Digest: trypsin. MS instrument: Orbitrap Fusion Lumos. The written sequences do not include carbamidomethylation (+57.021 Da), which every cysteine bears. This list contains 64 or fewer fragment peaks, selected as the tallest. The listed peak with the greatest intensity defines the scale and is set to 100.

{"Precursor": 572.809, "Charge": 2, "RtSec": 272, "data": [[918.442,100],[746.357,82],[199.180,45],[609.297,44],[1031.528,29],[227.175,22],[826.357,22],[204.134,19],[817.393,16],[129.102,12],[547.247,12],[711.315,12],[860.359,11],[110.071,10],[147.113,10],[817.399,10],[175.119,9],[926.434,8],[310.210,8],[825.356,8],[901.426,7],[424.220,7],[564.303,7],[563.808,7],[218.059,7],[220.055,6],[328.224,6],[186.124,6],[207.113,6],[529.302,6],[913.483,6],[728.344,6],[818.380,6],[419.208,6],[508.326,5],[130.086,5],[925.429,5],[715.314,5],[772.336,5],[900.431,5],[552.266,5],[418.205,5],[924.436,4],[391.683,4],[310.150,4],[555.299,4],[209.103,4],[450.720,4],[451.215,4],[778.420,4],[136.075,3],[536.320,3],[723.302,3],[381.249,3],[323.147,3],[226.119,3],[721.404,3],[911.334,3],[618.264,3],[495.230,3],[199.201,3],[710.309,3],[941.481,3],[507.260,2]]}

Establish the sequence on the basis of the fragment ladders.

Since the precursor at m/z 572.809 has charge 2+, its neutral mass is 1143.603 Da.

y fragments, read from the C-terminus, starting with one water and one proton (19.018):
y1 147.113: +128.095 = K
y2 204.134: +57.021 = G
y4 424.220: +220.086 = a gap (could be G + Y, in either order)
y6 609.297: +185.077 = a gap (could be A + N, or G + Q, in either order)
y7 746.357: +137.060 = H
y8 817.393: +71.036 = A
y9 918.442: +101.049 = T
y10 1031.528: +113.086 = L/I
Whole peptide (MH+) minus the last y ion: 113.08 = L/I

The b series goes from the N-terminus, and its starting value is a proton (1.007):
b2 227.175: +226.168 = a gap consistent with L/I + L/I
b3 328.224: +101.049 = T
b5 536.320: +208.096 = a gap (could be A + H, in either order)
b7 721.404: +185.084 = a gap (could be A + N, or G + Q, in either order)
b8 778.420: +57.016 = G
b9 941.481: +163.061 = Y
Delta (MH+ - H2O - last b): 185.12 = a gap (could be G + K, in either order)

These singly charged ions give only part of the sequence: LLTAH{185.084}GYGK. Mass does not tell L from I, so L stands for either.

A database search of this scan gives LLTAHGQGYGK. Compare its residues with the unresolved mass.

185.084 = GQ (calculated 185.080)
Its calculated mass is 1143.604 Da, and the precursor gives 1143.603.

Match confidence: 0.99
Assigned peaks: 147.113 y1; 204.134 y2; 424.220 y4; 609.297 y6; 746.357 y7; 817.393 y8; 918.442 y9; 1031.528 y10; 227.175 b2; 328.224 b3; 536.320 b5; 721.404 b7; 778.420 b8; 941.481 b9; 129.102 y1-H2O; 130.086 y1-NH3; 186.124 y2-H2O; 900.431 y9-H2O; 450.720 y9-H2O²⁺; 451.215 y9-NH3²⁺; 507.260 y10-H2O²⁺; 310.210 b3-H2O; 381.249 b4-H2O; 199.180 a2; 508.326 a5; 913.483 a9; 563.808 prec-H2O²⁺; 209.103 AH internal; 310.150 TAH internal; 323.147 HGQ internal; 110.071 immonium H; 136.075 immonium Y